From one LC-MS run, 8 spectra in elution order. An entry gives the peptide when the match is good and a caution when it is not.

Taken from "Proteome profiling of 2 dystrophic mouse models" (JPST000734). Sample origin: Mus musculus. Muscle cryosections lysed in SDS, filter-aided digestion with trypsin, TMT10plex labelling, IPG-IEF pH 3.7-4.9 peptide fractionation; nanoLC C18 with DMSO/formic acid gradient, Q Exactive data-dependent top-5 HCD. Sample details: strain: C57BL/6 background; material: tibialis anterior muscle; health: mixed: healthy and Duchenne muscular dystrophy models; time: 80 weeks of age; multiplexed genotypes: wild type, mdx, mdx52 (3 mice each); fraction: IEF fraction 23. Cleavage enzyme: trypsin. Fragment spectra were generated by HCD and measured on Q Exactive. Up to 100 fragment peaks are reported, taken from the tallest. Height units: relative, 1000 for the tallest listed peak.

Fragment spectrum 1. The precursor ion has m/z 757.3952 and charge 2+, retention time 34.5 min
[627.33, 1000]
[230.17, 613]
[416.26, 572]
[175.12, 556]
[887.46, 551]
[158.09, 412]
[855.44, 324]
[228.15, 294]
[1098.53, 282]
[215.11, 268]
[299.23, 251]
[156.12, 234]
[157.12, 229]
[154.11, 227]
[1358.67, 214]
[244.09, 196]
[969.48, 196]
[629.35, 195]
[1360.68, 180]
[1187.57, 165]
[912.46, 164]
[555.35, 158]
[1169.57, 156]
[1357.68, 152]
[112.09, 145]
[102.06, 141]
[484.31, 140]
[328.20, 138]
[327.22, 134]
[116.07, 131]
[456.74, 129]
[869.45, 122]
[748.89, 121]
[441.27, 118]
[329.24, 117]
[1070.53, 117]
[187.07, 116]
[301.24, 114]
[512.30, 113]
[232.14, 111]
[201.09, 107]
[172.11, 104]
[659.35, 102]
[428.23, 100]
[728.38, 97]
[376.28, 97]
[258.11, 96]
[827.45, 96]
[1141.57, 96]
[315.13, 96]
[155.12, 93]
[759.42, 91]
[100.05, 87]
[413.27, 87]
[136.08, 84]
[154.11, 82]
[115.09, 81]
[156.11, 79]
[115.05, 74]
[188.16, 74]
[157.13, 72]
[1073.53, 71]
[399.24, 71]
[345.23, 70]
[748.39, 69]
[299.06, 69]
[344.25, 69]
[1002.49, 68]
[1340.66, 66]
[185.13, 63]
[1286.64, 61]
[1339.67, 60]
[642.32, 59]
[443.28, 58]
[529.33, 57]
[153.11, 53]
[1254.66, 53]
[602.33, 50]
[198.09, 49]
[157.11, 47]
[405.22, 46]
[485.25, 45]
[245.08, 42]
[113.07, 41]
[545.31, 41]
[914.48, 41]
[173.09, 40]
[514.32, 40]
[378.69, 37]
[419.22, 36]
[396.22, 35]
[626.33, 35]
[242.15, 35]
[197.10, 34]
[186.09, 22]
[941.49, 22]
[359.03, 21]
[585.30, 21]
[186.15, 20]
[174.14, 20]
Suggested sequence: (+229.16)-VNS(-18.01)DEVGGEALGR (0.85) or (+229.16)-VNSD(-18.01)EVGGEALGR (0.05)
These differ only in where the modification sits.
Theoretical neutral mass: 1512.7735 Da | Cleavages seen: 11 of 12 | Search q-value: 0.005 | Precursor neutral mass: 1512.776 Da
Annotation under the best match: 102.06 is immonium E, 112.09 is immonium R-NH3, 115.05 is internal GG, 157.11 is y1-H2O, 157.13 is internal AL-CO, 158.09 is y1-NH3, 173.09 is internal EA-CO, 175.12 is y1, 185.13 is internal AL, 187.07 is internal GE, 201.09 is internal EA, 215.11 is y2-NH3, 230.17 is intact tag, 232.14 is y2, 242.15 is internal ALG, 244.09 is internal GGE, 245.08 is internal DE, 258.11 is internal GEA, 301.24 is a1, 315.13 is internal GGEA, 328.20 is y3-NH3, 329.24 is b1, 345.23 is y3, 399.24 is y4-NH3, 416.26 is y4, 443.28 is b2, 484.31 is a3, 512.30 is b3, 545.31 is y5, 585.30 is y6-NH3, 602.33 is y6, 627.33 is b4, 642.32 is y7-NH3, 659.35 is y7, 748.39 is p-H2O^2, 748.89 is p-NH3^2, 827.45 is a6, 855.44 is b6, 869.45 is y9-H2O, 887.46 is y9, 912.46 is b7, 941.49 is a8, 969.48 is b8, 1002.49 is y10, 1070.53 is a9, 1098.53 is b9, 1141.57 is a10, 1169.57 is b10, 1339.67 is b12, 1340.66 is b12+i

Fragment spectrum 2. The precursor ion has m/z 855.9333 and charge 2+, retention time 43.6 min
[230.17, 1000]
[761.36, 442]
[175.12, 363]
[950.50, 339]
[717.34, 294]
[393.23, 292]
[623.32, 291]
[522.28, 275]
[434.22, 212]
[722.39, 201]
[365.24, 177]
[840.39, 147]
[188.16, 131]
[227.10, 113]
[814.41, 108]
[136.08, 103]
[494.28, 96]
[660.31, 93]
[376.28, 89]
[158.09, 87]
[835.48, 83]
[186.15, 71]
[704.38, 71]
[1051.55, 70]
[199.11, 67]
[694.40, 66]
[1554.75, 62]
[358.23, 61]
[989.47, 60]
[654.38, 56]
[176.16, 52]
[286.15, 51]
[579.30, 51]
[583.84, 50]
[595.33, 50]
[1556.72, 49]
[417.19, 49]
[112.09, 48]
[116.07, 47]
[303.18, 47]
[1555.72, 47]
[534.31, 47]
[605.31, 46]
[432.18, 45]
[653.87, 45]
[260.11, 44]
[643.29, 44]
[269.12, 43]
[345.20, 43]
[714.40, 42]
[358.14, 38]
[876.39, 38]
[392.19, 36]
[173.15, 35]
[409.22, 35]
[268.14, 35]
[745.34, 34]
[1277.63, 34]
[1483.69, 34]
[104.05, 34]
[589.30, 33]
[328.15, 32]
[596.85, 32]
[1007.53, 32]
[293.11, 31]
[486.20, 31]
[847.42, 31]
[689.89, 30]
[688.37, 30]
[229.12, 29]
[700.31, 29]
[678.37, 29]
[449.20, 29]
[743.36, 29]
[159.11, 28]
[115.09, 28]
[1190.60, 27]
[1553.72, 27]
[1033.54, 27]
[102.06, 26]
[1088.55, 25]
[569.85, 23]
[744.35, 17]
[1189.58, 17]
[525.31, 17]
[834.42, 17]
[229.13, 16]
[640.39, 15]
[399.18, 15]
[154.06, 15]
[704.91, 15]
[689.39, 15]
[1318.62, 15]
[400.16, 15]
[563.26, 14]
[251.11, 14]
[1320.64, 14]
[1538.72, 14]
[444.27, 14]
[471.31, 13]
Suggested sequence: (+229.16)-YETVLDTPEMQR (0.99)
Theoretical neutral mass: 1709.8497 Da | Cleavages seen: 11 of 11 | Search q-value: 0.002 | Precursor neutral mass: 1709.852 Da
Annotation: 102.06 is immonium E, 104.05 is immonium M, 112.09 is immonium R-NH3, 136.08 is immonium Y, 158.09 is y1-NH3, 175.12 is y1, 199.11 is internal TP, 227.10 is internal PE, 229.12 is internal LD, 230.17 is intact tag, 260.11 is internal MQ, 286.15 is y2-NH3, 303.18 is y2, 328.15 is internal TPE, 358.14 is internal PEM, 365.24 is a1, 393.23 is b1, 417.19 is y3-NH3, 434.22 is y3, 486.20 is internal PEMQ, 494.28 is a2, 522.28 is b2, 563.26 is y4, 595.33 is a3, 605.31 is b3-H2O, 623.32 is b3, 643.29 is y5-NH3, 660.31 is y5, 694.40 is a4, 704.38 is b4-H2O, 722.39 is b4, 743.36 is y6-H2O, 761.36 is y6, 835.48 is b5, 847.42 is p-NH3^2, 876.39 is y7, 950.50 is b6, 989.47 is y8, 1033.54 is b7-H2O, 1051.55 is b7, 1088.55 is y9, 1189.58 is y10

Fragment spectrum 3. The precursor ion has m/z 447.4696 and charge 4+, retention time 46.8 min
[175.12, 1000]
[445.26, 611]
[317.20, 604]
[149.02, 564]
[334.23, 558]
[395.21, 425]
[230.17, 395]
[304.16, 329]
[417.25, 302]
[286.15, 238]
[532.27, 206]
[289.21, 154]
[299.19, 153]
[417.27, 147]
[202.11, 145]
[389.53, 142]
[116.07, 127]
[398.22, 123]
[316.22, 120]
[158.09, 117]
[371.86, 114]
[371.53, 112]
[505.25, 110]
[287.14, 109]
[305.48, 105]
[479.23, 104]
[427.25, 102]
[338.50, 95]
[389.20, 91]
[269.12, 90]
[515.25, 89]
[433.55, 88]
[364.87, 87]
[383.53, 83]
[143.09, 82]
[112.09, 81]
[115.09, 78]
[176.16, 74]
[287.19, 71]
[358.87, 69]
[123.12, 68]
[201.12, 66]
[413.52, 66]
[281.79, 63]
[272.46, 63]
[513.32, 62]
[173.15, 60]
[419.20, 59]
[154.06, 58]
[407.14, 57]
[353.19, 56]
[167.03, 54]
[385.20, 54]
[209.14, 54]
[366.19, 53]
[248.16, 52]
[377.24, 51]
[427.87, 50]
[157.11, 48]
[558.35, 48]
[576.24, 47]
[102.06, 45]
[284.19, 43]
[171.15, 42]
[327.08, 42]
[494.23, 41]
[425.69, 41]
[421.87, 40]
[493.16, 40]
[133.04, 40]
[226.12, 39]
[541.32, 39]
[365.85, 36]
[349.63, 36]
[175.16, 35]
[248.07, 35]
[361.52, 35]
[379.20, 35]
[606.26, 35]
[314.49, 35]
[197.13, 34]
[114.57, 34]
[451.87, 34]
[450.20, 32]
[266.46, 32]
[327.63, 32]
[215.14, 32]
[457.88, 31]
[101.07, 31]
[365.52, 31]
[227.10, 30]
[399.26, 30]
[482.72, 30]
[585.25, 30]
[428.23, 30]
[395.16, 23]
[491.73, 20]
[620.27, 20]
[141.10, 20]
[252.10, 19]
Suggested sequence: (+229.16)-SQLSC(+57.02)VVVDDIER, carrying a calcium ion in place of two protons (+37.947 Da) at an undetermined site (0.90)
Precursor neutral mass: 1785.849 Da
Annotation: 101.07 is immonium Q, 102.06 is immonium E, 112.09 is immonium R-NH3, 133.04 is immonium C(cam), 157.11 is y1-H2O, 158.09 is y1-NH3, 175.12 is y1, 230.17 is intact tag, 286.15 is y2-H2O, 287.14 is y2-NH3, 289.21 is a1, 304.16 is y2, 317.20 is b1, 417.25 is y3, 417.27 is a2, 427.25 is b2-H2O, 428.23 is b2-NH3, 445.26 is b2, 482.72 is y8-H2O^2, 491.73 is y8^2, 515.25 is y4-NH3, 532.27 is y4, 541.32 is b3-NH3, 558.35 is b3, 606.26 is y10-H2O^2

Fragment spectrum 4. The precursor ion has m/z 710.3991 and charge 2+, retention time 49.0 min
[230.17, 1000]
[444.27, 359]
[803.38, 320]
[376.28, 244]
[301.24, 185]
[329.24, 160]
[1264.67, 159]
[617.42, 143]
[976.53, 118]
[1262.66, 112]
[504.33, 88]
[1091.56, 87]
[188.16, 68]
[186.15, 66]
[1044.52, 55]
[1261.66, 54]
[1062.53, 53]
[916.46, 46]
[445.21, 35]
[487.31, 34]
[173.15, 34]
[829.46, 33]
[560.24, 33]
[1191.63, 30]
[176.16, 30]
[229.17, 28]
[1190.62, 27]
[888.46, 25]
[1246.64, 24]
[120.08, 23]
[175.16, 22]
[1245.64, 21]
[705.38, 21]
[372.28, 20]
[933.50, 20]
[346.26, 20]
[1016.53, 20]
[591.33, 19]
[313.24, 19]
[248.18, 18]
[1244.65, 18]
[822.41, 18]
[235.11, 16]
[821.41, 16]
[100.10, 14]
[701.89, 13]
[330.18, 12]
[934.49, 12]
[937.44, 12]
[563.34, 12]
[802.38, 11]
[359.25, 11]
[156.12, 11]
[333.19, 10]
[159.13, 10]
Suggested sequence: (+229.16)-VDFD(-18.01)DIQK(+229.16) (0.45) or (+229.16)-VDFDD(-18.01)IQK(+229.16) (0.45)
These differ only in where the modification sits.
Precursor neutral mass: 1418.784 Da
Annotation under the best match: 120.08 is immonium F, 230.17 is intact tag, 301.24 is a1, 329.24 is b1, 359.25 is y1-NH3, 376.28 is y1, 444.27 is b2, 487.31 is y2-NH3, 504.33 is y2, 563.34 is a3, 591.33 is b3, 617.42 is y3, 701.89 is p-NH3^2, 803.38 is b5, 829.46 is y5, 888.46 is a6, 916.46 is b6, 976.53 is y6, 1016.53 is a7, 1044.52 is b7, 1091.56 is y7

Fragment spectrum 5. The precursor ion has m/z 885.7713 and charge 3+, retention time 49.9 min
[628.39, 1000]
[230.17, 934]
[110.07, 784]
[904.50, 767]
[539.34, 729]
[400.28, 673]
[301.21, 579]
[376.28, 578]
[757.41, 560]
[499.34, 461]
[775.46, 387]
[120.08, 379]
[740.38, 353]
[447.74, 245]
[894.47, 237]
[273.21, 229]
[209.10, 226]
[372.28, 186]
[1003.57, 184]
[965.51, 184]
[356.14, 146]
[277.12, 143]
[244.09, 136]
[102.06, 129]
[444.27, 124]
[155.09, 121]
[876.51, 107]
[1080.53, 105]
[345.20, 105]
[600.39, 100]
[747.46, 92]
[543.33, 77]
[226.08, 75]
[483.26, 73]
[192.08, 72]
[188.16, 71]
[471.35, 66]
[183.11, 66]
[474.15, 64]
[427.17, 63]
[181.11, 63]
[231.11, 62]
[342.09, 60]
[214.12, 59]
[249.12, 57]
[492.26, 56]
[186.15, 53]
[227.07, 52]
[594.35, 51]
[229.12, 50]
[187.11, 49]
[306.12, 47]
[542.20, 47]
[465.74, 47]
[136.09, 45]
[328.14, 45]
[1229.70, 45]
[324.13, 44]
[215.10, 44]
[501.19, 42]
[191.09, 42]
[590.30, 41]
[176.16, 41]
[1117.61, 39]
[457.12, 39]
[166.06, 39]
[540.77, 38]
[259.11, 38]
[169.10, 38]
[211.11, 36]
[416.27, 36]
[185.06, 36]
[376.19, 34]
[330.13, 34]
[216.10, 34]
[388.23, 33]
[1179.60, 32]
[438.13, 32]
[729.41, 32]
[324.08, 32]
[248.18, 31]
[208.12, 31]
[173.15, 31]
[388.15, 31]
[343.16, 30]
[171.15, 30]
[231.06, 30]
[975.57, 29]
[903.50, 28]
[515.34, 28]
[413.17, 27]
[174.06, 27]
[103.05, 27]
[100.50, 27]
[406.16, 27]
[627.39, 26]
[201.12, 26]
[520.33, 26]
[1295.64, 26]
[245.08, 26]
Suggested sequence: (+229.16)-AVVEFEVNEDDVDAHW(+31.99)YK(+229.16) (0.90)
Theoretical neutral mass: 2654.2906 Da | Cleavages seen: 15 of 17 | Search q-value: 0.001 | Precursor neutral mass: 2654.292 Da
Annotation: 102.06 is immonium E, 110.07 is immonium H, 120.08 is immonium F, 181.11 is internal AH-CO, 187.11 is internal DV-CO, 201.12 is internal VE-CO, 209.10 is internal AH, 211.11 is internal VE-H2O, 214.12 is internal VN, 215.10 is internal DV, 216.10 is internal NE-CO, 226.08 is internal NE-H2O, 227.07 is internal ED-H2O, 229.12 is internal VE, 230.17 is intact tag, 231.06 is internal DD, 244.09 is internal NE, 245.08 is internal ED, 249.12 is internal EF-CO, 259.11 is internal EF-H2O, 273.21 is a1, 277.12 is internal EF, 301.21 is b1, 324.13 is internal DAH, 328.14 is internal HW(+31.99)-CO, 330.13 is internal DDV, 343.16 is internal EVN, 356.14 is internal HW(+31.99), 372.28 is a2, 376.19 is internal VEF, 376.28 is y1, 388.15 is internal EFE-H2O, 400.28 is b2, 406.16 is internal EFE, 427.17 is internal AHW(+31.99), 447.74 is y4^2, 471.35 is a3, 474.15 is internal NEDD, 483.26 is y5^2, 499.34 is b3, 539.34 is y2, 540.77 is y6^2, 542.20 is internal DAHW(+31.99), 590.30 is y7^2, 600.39 is a4, 628.39 is b4, 740.38 is y3-NH3, 747.46 is a5, 757.41 is y3, 775.46 is b5, 876.51 is a6, 894.47 is y4, 904.50 is b6, 965.51 is y5, 975.57 is a7, 1003.57 is b7, 1080.53 is y6, 1117.61 is b8, 1179.60 is y7

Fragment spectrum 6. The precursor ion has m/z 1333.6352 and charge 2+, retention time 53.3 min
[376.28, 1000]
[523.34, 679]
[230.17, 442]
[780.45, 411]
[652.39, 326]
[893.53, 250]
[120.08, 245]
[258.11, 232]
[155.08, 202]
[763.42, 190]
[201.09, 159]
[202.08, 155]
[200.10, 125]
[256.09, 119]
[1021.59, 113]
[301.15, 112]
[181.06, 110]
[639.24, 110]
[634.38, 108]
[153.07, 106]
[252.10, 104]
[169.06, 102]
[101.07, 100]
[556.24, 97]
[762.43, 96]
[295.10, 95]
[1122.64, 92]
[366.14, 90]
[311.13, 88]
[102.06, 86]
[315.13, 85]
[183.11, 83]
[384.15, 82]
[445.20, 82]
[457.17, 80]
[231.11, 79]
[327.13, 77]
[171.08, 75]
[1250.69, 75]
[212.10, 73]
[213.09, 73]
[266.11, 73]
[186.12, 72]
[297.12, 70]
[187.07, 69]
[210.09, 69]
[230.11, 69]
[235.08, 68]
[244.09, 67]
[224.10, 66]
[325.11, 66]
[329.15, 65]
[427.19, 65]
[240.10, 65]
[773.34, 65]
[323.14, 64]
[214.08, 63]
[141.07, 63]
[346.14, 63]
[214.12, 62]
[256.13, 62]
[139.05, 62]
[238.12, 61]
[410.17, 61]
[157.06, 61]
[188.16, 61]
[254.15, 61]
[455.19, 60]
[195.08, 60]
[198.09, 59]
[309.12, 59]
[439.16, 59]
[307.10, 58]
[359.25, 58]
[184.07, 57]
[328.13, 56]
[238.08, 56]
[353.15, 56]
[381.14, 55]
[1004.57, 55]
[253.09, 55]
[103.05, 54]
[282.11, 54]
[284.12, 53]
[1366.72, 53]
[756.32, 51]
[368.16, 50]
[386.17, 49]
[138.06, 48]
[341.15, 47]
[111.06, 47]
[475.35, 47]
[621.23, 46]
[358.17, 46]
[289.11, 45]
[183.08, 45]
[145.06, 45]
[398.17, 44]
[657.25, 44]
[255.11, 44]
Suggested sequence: AGAEGSSNVFSM(+15.99)FDQTQIQEFK(+229.16) (0.99)
Theoretical neutral mass: 2665.2533 Da | Cleavages seen: 12 of 21 | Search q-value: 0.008 | Precursor neutral mass: 2665.256 Da
Annotation: 101.07 is a2, 102.06 is immonium E, 111.06 is b2-H2O, 120.08 is immonium F, 145.06 is internal GS, 169.06 is internal EG-H2O, 183.08 is internal AE-H2O, 184.07 is internal SN-H2O, 186.12 is internal NV-CO, 187.07 is internal EG, 200.10 is b3, 201.09 is internal AE, 202.08 is internal SN, 212.10 is internal QT-H2O, 214.12 is internal NV, 230.11 is internal QT, 230.17 is intact tag, 235.08 is internal SM(+15.99), 240.10 is internal QE-H2O, 244.09 is internal DQ, 258.11 is internal QE, 289.11 is internal SSN, 301.15 is a4, 311.13 is b4-H2O, 315.13 is internal GAEG, 329.15 is b4, 346.14 is internal GSSN, 358.17 is a5, 359.25 is y1-NH3, 368.16 is b5-H2O, 376.28 is y1, 386.17 is b5, 455.19 is b6-H2O, 523.34 is y2, 634.38 is y3-H2O, 652.39 is y3, 657.25 is b8-NH3, 756.32 is b9-NH3, 762.43 is y4-H2O, 763.42 is y4-NH3, 773.34 is b9, 780.45 is y4, 893.53 is y5, 1004.57 is y6-NH3, 1021.59 is y6, 1122.64 is y7, 1250.69 is y8

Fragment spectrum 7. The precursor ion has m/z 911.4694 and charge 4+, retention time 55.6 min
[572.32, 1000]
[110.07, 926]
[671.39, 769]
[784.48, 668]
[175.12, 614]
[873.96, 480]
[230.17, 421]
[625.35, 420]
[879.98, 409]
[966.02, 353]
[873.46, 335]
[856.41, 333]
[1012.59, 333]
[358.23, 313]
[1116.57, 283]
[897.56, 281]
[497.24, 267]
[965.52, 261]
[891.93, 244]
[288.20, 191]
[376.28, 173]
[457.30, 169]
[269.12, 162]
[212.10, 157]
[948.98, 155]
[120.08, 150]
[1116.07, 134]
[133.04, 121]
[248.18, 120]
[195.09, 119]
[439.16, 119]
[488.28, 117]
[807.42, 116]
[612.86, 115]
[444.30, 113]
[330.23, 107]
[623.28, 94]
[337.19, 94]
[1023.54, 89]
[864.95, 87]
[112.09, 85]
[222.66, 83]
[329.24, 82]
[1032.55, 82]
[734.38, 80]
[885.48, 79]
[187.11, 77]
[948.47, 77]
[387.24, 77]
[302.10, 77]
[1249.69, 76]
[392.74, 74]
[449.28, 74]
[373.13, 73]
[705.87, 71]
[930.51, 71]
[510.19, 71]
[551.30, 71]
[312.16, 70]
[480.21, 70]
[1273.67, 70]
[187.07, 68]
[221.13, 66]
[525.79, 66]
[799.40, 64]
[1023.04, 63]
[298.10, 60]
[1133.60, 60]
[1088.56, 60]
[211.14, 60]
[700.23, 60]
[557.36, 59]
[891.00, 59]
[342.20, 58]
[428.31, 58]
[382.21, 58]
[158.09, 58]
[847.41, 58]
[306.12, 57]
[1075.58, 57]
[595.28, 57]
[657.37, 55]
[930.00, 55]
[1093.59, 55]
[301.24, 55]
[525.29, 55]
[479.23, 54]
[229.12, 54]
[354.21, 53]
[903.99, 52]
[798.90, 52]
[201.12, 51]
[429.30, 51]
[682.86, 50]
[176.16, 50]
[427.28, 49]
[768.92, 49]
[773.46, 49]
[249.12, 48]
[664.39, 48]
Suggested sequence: (+229.16)-QVDVLIDTC(+57.02)HGEDALPNGLDVTFEVTELRR as its M+2 isotope (0.99)
Theoretical neutral mass: 3639.8406 Da | Cleavages seen: 20 of 29 | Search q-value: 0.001 | Precursor neutral mass: 3641.848 Da (M+2 peak)
Annotation: 110.07 is immonium H, 112.09 is immonium R-NH3, 120.08 is immonium F, 133.04 is immonium C(cam), 158.09 is y1-NH3, 175.12 is y1, 187.07 is internal GE, 195.09 is internal HG, 201.12 is internal VT, 211.14 is internal LP, 212.10 is internal PN, 221.13 is internal TF-CO, 222.66 is y3^2, 229.12 is internal ID, 230.17 is intact tag, 249.12 is internal TF, 269.12 is internal PNG, 298.10 is internal C(+57.02)H, 302.10 is internal GED, 330.23 is a1, 342.20 is internal LID, 358.23 is b1, 373.13 is internal GEDA, 382.21 is internal LPNG, 387.24 is y6^2, 427.28 is y3-NH3, 429.30 is a2, 439.16 is internal HGED, 444.30 is y3, 457.30 is b2, 497.24 is internal PNGLD, 525.29 is y8^2, 525.79 is y8^2+i, 572.32 is b3, 625.35 is y10^2, 657.37 is y5-NH3, 671.39 is b4, 682.86 is y11^2, 705.87 is b10^2, 734.38 is b11^2, 773.46 is y6, 784.48 is b5, 798.90 is b12^2, 799.40 is b12^2+i, 847.41 is b13-H2O^2, 856.41 is b13^2, 864.95 is y15-NH3^2, 873.46 is y15^2, 873.96 is y15^2+i, 885.48 is y7-NH3, 891.93 is b14^2, 897.56 is b6, 930.00 is y16^2, 930.51 is y16^2+i, 948.47 is b15^2, 948.98 is b15^2+i, 965.52 is y17^2, 966.02 is y17^2+i, 1012.59 is b7, 1023.04 is y18^2, 1023.54 is y18^2+i, 1032.55 is y8-NH3, 1116.07 is y20^2, 1116.57 is y20^2+i, 1133.60 is y9-NH3, 1249.69 is y10, 1273.67 is b9

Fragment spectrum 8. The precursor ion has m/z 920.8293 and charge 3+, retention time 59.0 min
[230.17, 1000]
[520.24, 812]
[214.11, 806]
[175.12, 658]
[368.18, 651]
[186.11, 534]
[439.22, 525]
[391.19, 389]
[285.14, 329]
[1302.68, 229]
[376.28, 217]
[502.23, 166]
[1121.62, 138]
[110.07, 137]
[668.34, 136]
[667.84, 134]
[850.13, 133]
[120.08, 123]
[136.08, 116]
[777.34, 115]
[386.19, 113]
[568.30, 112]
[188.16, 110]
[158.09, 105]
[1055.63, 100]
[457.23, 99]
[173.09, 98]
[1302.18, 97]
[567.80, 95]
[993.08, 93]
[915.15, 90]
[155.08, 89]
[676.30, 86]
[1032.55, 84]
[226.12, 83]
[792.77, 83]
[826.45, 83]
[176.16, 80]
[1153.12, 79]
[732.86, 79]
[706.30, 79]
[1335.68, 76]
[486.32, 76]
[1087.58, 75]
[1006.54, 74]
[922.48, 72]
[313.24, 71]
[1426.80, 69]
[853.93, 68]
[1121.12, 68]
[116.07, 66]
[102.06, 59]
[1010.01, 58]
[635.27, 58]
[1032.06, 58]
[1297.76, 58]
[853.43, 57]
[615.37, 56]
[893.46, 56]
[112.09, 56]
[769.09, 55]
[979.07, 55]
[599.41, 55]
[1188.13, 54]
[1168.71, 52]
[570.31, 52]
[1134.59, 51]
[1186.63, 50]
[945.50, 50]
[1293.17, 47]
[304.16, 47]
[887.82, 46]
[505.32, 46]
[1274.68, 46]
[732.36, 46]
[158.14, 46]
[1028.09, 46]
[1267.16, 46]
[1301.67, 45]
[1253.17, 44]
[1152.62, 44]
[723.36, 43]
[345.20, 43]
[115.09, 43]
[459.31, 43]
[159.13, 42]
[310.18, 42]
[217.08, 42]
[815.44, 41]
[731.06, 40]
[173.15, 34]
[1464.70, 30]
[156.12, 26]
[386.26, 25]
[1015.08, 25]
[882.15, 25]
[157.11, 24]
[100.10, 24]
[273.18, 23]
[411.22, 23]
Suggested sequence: (+229.16)-LATALQK(+100.02)LEEAEK(+229.16)AADESER (0.85) or something unlisted (0.15)
Theoretical neutral mass: 2759.4595 Da | Cleavages seen: 12 of 19 | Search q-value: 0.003 | Precursor neutral mass: 2759.466 Da
Annotation: 102.06 is immonium E, 112.09 is immonium R-NH3, 157.11 is y1-H2O, 158.09 is y1-NH3, 175.12 is y1, 230.17 is intact tag, 304.16 is y2, 391.19 is y3, 502.23 is y4-H2O, 520.24 is y4, 567.80 is y8^2, 568.30 is y8^2+i, 615.37 is internal K(+229.16)AAD, 635.27 is y5, 667.84 is y10^2, 668.34 is y10^2+i, 706.30 is y6, 723.36 is y11-H2O^2, 732.36 is y11^2, 732.86 is y11^2+i, 777.34 is y7, 853.43 is y13^2, 853.93 is y13^2+i, 915.15 is p-NH3^3, 1028.09 is b14^2, 1055.63 is b7, 1121.12 is b16^2, 1121.62 is b16^2+i, 1134.59 is y8, 1168.71 is b8, 1297.76 is b9, 1426.80 is b10